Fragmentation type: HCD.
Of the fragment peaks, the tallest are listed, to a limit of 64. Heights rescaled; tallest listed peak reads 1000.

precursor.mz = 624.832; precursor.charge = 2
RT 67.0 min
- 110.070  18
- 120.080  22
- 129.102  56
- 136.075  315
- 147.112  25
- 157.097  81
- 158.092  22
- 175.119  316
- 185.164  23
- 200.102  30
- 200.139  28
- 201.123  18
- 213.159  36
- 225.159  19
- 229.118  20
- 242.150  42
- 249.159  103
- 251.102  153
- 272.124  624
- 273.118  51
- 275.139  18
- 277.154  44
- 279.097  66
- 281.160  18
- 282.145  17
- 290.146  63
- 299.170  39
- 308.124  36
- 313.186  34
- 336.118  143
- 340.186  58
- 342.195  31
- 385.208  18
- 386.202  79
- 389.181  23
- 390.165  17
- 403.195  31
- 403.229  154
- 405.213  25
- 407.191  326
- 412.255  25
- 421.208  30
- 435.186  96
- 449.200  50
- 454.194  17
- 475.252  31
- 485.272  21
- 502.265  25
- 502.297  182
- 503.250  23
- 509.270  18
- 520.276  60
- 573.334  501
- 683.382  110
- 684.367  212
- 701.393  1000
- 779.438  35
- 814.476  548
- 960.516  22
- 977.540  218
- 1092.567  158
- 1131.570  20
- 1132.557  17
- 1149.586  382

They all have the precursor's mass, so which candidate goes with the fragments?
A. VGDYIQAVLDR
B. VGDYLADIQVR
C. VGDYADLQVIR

Chosen: A (VGDYIQAVLDR).

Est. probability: 99%
Fragment ions: a2 129.102, Y immonium 136.075, b2 157.097, y1-NH3 158.092, y1 175.119, internal VL-CO 185.164, internal QA 200.102, internal LD-CO 201.123, internal VL 213.159, internal LD 229.118, internal IQ 242.150, internal YI-CO 249.159, internal DY-CO 251.102, b3 272.124, y2-NH3 273.118, internal YI 277.154, internal DY 279.097, y2 290.146, internal QAV 299.170, internal IQA 313.186, internal GDY 336.118, y6-H2O^2 342.195, y3-NH3 386.202, y3 403.229, internal YIQ 405.213, a4 407.191, internal IQAV 412.255, b4 435.186, internal GDYI 449.200, y4-NH3 485.272, y4 502.297, y5 573.334, y6-H2O 683.382, y6-NH3 684.367, y6 701.393, y7 814.476, y8-NH3 960.516, y8 977.540, y9 1092.567, y10-H2O 1131.570, y10-NH3 1132.557, y10 1149.586